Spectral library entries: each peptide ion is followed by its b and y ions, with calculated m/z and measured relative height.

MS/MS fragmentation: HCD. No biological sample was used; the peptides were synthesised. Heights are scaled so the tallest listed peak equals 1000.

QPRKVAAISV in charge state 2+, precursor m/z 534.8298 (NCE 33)
• 951.573;72 = b9
• 864.541;638 = b8
• 751.457;621 = b7
• 680.420;176 = b6
• 609.383;131 = b5
• 510.315;37 = b4
• 476.290;196 = b9^2+
• 432.774;69 = b8^2+
• 389.239;50 = y4
• 382.220;27 = b3
• 318.202;221 = y3
• 205.118;1000 = y2
• 118.086;153 = y1

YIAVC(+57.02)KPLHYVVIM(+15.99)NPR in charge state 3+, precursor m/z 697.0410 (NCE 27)
• 1354.730;63 = y11
• 1007.534;69 = y8
• 963.526;60 = y16^2+
• 906.984;1000 = y15^2+
• 871.466;185 = y14^2+
• 844.471;138 = y7
• 821.931;224 = y13^2+
• 745.403;156 = y6
• 741.916;62 = y12^2+
• 677.869;59 = y11^2+
• 646.334;87 = y5
• 623.326;69 = b10^2+
• 541.794;75 = b9^2+
• 348.192;159 = b3
• 277.155;289 = b2
• 175.119;64 = y1

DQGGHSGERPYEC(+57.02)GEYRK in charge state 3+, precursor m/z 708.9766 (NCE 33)
• 1201.531;163 = y9
• 941.418;1000 = y16^2+
• 941.415;1000 = y7
• 924.392;69 = b9
• 912.908;221 = y15^2+
• 884.397;188 = y14^2+
• 830.326;65 = b15^2+
• 815.868;918 = y13^2+
• 812.372;108 = y6
• 772.352;283 = y12^2+
• 679.320;62 = y10^2+
• 652.341;58 = y5
• 592.758;50 = b11^2+
• 495.195;90 = b5
• 466.277;204 = y3
• 301.114;88 = b3
• 244.093;237 = b2

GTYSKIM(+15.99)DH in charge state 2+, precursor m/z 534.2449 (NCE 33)
• 912.413;148 = b8
• 909.413;429 = y7
• 746.350;845 = y6
• 659.318;354 = y5
• 650.351;82 = b6
• 531.223;527 = y4
• 505.734;187 = y8^2+
• 455.210;684 = y7^2+
• 418.139;334 = y3
• 409.172;94 = b4
• 373.679;255 = y6^2+
• 271.104;309 = y2
• 159.076;303 = b2
• 156.077;1000 = y1

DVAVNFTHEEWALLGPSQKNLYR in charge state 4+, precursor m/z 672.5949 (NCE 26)
• 1175.653;9 = y10
• 1152.082;7 = y19^2+
• 1062.569;19 = y9
• 1021.526;19 = y17^2+
• 1005.548;16 = y8
• 971.003;20 = y16^2+
• 902.473;16 = y15^2+
• 838.420;14 = b22^3+
• 837.952;19 = y14^2+
• 825.092;1000 = y21^3+
• 801.413;256 = y20^3+
• 773.430;28 = y13^2+
• 768.390;306 = y19^3+
• 730.376;50 = y18^3+
• 700.318;15 = b12^2+
• 681.353;37 = y17^3+
• 680.391;43 = y12^2+
• 664.799;12 = b11^2+
• 647.671;20 = y16^3+
• 646.320;9 = b6
• 644.872;54 = y11^2+
• 588.330;64 = y10^2+
• 565.309;6 = y4
• 531.788;88 = y9^2+
• 503.277;37 = y8^2+
• 385.208;24 = b4
• 286.140;142 = b3
• 215.103;269 = b2
• 175.119;14 = y1

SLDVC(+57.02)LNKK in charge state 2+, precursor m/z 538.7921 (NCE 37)
• 989.545;16 = y8
• 876.461;681 = y7
• 761.434;312 = y6
• 688.333;2 = b6
• 662.365;560 = y5
• 575.249;11 = b5
• 502.335;255 = y4
• 495.276;81 = y8^2+
• 438.734;153 = y7^2+
• 415.219;36 = b4
• 389.251;432 = y3
• 381.221;150 = y6^2+
• 331.686;95 = y5^2+
• 316.150;895 = b3
• 275.208;303 = y2
• 201.123;1000 = b2
• 147.113;160 = y1

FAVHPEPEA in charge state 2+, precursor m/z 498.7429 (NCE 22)
• 907.431;664 = b8
• 849.410;63 = y8
• 778.388;263 = b7
• 778.373;263 = y7
• 681.336;718 = b6
• 679.305;52 = y6
• 542.246;118 = y5
• 455.240;253 = b4
• 454.219;1000 = b8^2+
• 389.698;268 = b7^2+
• 389.690;268 = y7^2+
• 341.171;29 = b6^2+
• 318.181;34 = b3
• 316.150;524 = y3
• 219.113;214 = b2

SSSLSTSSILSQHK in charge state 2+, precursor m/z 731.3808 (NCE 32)
• 1087.574;1000 = y10
• 1000.542;545 = y9
• 899.495;488 = y8
• 812.462;264 = y7
• 644.349;180 = y12^2+
• 612.346;228 = y5
• 499.262;407 = y4
• 284.172;241 = y2
• 262.103;198 = b3
• 147.113;218 = y1

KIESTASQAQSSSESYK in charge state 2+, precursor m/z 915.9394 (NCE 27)
• 1702.777;295 = y16
• 1684.766;99 = b16
• 1589.693;763 = y15
• 1521.703;119 = b15
• 1460.650;686 = y14
• 1434.671;173 = b14
• 1373.618;257 = y13
• 1305.628;70 = b13
• 1272.570;721 = y12
• 1218.596;139 = b12
• 1201.533;1000 = y11
• 1131.564;124 = b11
• 1114.501;362 = y10
• 1044.532;389 = b10
• 986.443;739 = y9
• 915.405;492 = y8
• 851.892;104 = y16^2+
• 845.436;353 = b8
• 795.350;78 = y15^2+
• 787.347;695 = y7
• 761.355;57 = b15^2+
• 717.378;227 = b7
• 700.315;254 = y6
• 630.346;432 = b6
• 613.283;247 = y5
• 559.309;309 = b5
• 526.251;161 = y4
• 458.261;185 = b4
• 397.208;500 = y3
• 371.229;404 = b3
• 310.176;301 = y2
• 242.186;266 = b2
• 147.113;262 = y1

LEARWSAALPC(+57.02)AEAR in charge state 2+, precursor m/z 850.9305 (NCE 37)
• 1231.589;378 = y11
• 1045.510;450 = y10
• 998.542;542 = b9
• 958.477;287 = y9
• 887.440;239 = y8
• 885.458;271 = b8
• 816.403;215 = y7
• 729.867;1000 = y13^2+
• 703.319;556 = y6
• 470.272;112 = b4
• 246.156;302 = y2
• 243.134;250 = b2
• 175.119;646 = y1

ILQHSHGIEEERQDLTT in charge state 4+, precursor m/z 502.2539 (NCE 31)
• 893.448;142 = b15^2+
• 836.906;508 = b14^2+
• 773.405;39 = b7
• 757.858;40 = y13^2+
• 637.312;18 = b11^2+
• 629.650;47 = b16^3+
• 595.967;87 = b15^3+
• 577.283;35 = y5
• 572.791;39 = b10^2+
• 558.273;1000 = b14^3+
• 508.270;56 = b9^2+
• 443.748;83 = b8^2+
• 431.717;12 = y7^2+
• 387.206;103 = b7^2+
• 358.696;32 = b6^2+
• 355.234;24 = b3
• 227.175;154 = b2
• 221.113;117 = y2
• 120.066;658 = y1